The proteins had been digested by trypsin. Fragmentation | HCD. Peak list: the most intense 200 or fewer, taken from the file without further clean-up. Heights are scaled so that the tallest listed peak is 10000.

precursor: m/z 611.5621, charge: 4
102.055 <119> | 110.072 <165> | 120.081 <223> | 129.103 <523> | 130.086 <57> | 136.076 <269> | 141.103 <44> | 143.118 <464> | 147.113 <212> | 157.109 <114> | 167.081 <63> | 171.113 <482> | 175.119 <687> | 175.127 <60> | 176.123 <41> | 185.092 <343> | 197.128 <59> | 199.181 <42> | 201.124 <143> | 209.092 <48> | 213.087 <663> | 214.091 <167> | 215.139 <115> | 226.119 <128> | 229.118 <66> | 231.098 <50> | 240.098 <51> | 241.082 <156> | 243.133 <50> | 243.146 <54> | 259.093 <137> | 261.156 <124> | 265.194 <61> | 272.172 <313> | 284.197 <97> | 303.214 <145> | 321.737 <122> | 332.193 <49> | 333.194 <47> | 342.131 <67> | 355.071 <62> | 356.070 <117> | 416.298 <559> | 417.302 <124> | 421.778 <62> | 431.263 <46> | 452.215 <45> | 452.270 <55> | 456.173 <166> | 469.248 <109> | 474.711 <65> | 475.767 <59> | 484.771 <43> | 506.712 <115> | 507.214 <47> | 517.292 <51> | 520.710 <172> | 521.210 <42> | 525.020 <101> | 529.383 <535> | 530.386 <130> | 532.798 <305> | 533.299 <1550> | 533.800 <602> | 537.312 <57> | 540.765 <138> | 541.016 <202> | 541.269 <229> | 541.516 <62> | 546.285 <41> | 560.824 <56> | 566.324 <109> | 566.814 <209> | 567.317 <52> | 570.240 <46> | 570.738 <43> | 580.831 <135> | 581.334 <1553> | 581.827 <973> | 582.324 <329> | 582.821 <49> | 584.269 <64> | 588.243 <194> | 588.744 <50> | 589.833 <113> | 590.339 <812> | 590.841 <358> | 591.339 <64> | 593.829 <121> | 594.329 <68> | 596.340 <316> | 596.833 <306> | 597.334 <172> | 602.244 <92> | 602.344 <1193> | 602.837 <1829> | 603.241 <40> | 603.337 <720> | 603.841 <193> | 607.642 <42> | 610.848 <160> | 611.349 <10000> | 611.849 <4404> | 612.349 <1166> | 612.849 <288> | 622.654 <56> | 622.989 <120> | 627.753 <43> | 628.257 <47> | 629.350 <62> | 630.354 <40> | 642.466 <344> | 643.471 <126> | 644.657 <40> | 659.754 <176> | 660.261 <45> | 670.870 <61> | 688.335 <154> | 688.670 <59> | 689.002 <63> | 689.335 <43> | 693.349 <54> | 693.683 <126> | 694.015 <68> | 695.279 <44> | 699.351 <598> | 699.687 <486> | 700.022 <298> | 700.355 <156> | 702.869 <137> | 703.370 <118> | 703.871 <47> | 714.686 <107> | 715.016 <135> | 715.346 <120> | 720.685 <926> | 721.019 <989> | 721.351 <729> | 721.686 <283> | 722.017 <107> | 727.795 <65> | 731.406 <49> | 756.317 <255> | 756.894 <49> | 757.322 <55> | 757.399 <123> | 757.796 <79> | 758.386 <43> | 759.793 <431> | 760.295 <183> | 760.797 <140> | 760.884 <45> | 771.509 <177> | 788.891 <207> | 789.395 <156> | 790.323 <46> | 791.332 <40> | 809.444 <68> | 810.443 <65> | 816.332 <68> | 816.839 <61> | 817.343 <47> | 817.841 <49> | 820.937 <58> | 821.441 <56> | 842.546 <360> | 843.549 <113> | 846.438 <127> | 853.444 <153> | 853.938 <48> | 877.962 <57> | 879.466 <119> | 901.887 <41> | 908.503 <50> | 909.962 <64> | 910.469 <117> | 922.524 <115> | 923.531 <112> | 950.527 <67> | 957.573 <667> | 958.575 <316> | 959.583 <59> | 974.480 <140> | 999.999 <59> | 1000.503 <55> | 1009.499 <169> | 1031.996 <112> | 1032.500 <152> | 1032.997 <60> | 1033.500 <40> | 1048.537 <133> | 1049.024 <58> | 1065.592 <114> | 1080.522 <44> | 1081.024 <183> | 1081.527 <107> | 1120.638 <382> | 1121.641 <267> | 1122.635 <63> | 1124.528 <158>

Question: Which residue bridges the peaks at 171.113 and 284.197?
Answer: The two peaks differ by 113.084; this matches leucine or isoleucine (L/I), residue mass 113.084.

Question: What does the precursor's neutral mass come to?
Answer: 2442.219 Da, calculated as (m/z − 1.00728) × 4.

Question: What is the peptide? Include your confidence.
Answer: LGLPDENKGDM[Oxidation]HYDAEIILKR [confident]

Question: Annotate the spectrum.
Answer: imm E = 102.055, imm H = 110.072, imm Y = 136.076, a2 = 143.118, y1-H2O = 157.109, b2 = 171.113, y1 = 175.119, y1 M+1 = 176.123, y4++ = 265.194, b3 = 284.197, y2 = 303.214, y5++ = 321.737, internal PDE = 342.131, y3 = 416.298, y3 M+1 = 417.302, y7++ = 421.778, internal PDEN = 456.173, y4 = 529.383, y4 M+1 = 530.386, y18++++ = 540.765, y18++++ M+1 = 541.016, y18++++ M+2 = 541.269, y18++++ M+3 = 541.516, y9++ = 560.824, internal PDENK = 584.269, y10++ = 629.350, y5 = 642.466, y5 M+1 = 643.471, y11-CH4SO++ = 670.870, y17+++ = 688.335, y17+++ M+1 = 688.670, y17+++ M+2 = 689.002, y17+++ M+3 = 689.335, y11++ = 702.869, y11++ M+1 = 703.370, y11++ M+2 = 703.871, y18+++ = 720.685, y18+++ M+1 = 721.019, y18+++ M+2 = 721.351, y18+++ M+3 = 721.686, y13-CH4SO++ = 756.894, y19+++ = 758.386, y6 = 771.509, y13++ = 788.891, y13++ M+1 = 789.395, y7 = 842.546, y7 M+1 = 843.549, y15-CH4SO++ = 877.962, y15++ = 909.962, y15++ M+1 = 910.469, y8 = 957.573, y8 M+1 = 958.575, y8 M+2 = 959.583, y16++ = 974.480, y17-CH4SO++ = 999.999, y17-CH4SO++ M+1 = 1000.503, y17++ = 1031.996, y17++ M+1 = 1032.500, y17++ M+2 = 1032.997, y17++ M+3 = 1033.500, y18++ = 1080.522, y9 = 1120.638, y9 M+1 = 1121.641, y9 M+2 = 1122.635